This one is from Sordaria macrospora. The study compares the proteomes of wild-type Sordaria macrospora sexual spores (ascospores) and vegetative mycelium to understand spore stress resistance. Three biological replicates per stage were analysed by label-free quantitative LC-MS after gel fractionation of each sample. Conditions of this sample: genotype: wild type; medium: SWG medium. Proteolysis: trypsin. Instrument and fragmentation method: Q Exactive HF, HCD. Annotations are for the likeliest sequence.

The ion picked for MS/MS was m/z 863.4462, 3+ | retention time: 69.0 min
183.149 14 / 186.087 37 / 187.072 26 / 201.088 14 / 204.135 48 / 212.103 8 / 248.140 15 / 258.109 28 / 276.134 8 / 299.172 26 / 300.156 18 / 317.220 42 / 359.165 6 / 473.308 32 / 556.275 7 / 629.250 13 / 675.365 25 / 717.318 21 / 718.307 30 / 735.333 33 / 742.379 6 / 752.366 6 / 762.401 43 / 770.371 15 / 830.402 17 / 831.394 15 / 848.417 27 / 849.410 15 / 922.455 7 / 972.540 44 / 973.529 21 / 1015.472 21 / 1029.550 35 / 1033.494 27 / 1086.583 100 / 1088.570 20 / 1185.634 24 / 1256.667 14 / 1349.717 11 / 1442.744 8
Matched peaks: int GQ (186.087), int GE (187.072), int EA (201.088), y2 (204.135), int GGP (212.103), a2 (248.140), int GEA (258.109), b2 (276.134), int IGQ (299.172), int IGE (300.156), y3 (317.220), b3-H2O (359.165), y5 (473.308), y7 (675.365), b7-H2O (717.318), b7-NH3 (718.307), b7 (735.333), y8 (762.401), b8-H2O (830.402), b8-NH3 (831.394), b8 (848.417), y10 (972.540), b10-H2O (1015.472), y11 (1029.550), b10 (1033.494), y12 (1086.583), y13 (1185.634), y14 (1256.667), y16 (1442.744)
Possible peptides:
1. QFTETGAIGQIGEAVGGPLSSDGVIGK | firm, 99%
Molecular formula: C112H182N30O40
Monoisotopic mass: 2587.3130 Da
Explained intensity: 85%
Cleavages seen: 15 of 26
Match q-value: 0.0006
Protein match: Uncharacterized protein (SMACR_04724, A0A8S8ZL00)
Measured neutral mass: 2587.317 Da
Order not shown by the fragments: Q1-F2, T3-A7, G9-Q10, G12-E13, P18-L19, S21-D22, G23-V24, G26-K27